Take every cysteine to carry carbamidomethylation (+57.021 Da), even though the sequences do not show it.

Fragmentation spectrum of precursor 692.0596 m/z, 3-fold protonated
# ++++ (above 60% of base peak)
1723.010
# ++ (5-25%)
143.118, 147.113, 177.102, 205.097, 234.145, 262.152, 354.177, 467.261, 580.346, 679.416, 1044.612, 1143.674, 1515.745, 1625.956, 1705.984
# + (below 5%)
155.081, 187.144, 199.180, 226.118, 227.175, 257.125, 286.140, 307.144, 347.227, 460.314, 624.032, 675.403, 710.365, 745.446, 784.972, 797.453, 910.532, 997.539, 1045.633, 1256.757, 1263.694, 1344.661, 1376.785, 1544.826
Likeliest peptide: GFFPGAQIIVGNKDAVLISK
Confidence in the match: confident, 99%
Also possible: none found
Precursor mass error: -2.5 ppm | Share of listed intensity explained: 78% | Bonds covered: 12 of 19 | Source protein: Beta-lactamase (Fjoh_4807, A5FAG4) | Species: Flavobacterium johnsoniae | Neutral mass: 2073.157 Da
Annotated peaks: 147.11 = y1; 234.15 = y2; 347.23 = y3; 460.31 = y4; 745.45 = y7; 1044.61 = y10; 1143.67 = y11; 1256.76 = y12; 784.97 = y15++; 1625.96 = y16; 1723.01 = y17; 624.03 = y18+++; 205.10 = b2; 1705.98 = y17-NH3; 177.10 = a2; 155.08 = internal PG; 199.18 = internal II-CO; 226.12 = internal PGA; 227.18 = internal II; 257.13 = internal GAQ; 286.14 = internal DAV; 354.18 = internal PGAQ; 467.26 = internal PGAQI; 580.35 = internal PGAQII

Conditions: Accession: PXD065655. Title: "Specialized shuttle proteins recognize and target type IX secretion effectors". The sample is from Flavobacterium johnsoniae. Experimental condition: strain: CJ1827 (streptomycin-resistant derivative of ATCC 17061); material: cell lysate; medium: Casitone Yeast Extract (CYE); extract: anti-GFP co-immunoprecipitation after DSSO cross-linking. Enzyme: trypsin. The experiment used Q Exactive Plus as its mass spectrometer. Fragments with a clear isotope pattern were recalculated as singly charged ions.